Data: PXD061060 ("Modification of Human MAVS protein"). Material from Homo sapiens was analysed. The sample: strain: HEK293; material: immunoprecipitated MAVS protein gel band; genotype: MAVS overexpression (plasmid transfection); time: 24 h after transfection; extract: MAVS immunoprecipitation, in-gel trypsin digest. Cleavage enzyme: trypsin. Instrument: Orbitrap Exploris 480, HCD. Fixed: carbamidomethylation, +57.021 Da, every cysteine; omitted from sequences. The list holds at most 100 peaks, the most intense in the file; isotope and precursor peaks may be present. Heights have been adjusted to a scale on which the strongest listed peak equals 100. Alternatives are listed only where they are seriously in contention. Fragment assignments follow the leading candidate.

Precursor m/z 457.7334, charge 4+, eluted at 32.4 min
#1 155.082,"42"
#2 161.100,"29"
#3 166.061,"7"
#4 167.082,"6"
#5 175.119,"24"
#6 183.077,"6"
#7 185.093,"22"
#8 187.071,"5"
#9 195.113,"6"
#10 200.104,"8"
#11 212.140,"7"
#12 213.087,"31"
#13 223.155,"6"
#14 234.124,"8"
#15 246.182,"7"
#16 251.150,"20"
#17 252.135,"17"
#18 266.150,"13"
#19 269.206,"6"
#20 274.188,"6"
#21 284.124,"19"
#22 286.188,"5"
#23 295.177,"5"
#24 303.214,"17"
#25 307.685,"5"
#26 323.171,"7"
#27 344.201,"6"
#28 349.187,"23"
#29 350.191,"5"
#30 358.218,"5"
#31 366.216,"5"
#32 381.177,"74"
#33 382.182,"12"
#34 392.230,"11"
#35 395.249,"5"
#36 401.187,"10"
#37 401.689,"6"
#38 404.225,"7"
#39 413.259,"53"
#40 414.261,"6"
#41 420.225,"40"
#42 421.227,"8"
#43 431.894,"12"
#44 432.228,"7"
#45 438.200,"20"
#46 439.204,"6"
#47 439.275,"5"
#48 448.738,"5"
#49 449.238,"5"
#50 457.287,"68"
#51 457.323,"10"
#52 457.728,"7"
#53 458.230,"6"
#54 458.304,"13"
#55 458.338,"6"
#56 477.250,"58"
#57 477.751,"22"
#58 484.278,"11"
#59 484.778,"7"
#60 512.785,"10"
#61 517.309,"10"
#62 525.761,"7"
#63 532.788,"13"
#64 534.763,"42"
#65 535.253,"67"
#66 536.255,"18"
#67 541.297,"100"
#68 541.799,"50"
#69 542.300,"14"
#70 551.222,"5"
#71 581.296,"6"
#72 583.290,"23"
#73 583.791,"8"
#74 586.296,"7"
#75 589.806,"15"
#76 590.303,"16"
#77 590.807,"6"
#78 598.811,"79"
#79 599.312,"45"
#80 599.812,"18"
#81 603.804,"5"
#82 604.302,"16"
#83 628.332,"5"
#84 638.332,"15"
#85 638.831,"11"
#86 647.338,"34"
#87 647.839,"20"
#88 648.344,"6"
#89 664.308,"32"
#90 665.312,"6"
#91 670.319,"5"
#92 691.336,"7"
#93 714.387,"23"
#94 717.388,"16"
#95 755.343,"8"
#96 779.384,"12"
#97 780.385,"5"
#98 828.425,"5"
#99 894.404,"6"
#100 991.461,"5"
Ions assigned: 303.214 y2 +RK; 714.387 y6; 484.278 y8^2 +PR; 512.785 y9^2 +G; 541.297 y10^2 +G; 598.811 y11^2 +D; 647.338 y12^2 +P; 431.894 y12^3; 155.082 b2 +PG; 252.135 b3 +P; 349.187 b4 +P; 420.225 b5 +A; 535.253 b6 +D; 670.319 b14^2; 286.188 y2-NH3; 532.788 y10-NH3^2; 589.806 y11-H2O^2; 590.303 y11-NH3^2; 638.332 y12-H2O^2; 828.425 y16-H2O^2; 234.124 b3-H2O; 392.230 a5; 185.093 int(DP-CO); 187.071 int(AD); 195.113 int(PP); 200.104 int(QA); 213.087 int(DP); 266.150 int(PPA); 284.124 int(PAD); 323.171 int(GPPA); 381.177 int(PPAD); 350.191 b4 isotope; 382.182 int(PPAD) isotope; 421.227 b5 isotope; 432.228 y12^3 isotope; 484.778 y8^2 isotope; 536.255 b6 isotope; 541.799 y10^2 isotope; 542.300 y10^2 2nd isotope; 590.807 y11-NH3^2 isotope; 599.312 y11^2 isotope; 599.812 y11^2 2nd isotope; 638.831 y12-H2O^2 isotope; 647.839 y12^2 isotope; 648.344 y12^2 2nd isotope
Best candidate: PGPPADPDGGPRPQADRK
Reliability: high
Close rivals: none
Modified residues: none | Molecular formula: C77H122N26O26 | Theoretical neutral mass: 1826.9024 Da | Bond coverage: 12 of 17 | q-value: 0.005 | Protein: Mitochondrial antiviral-signaling protein (MAVS, Q7Z434) | Protein positions: 483-500 | Precursor neutral mass: 1826.904 Da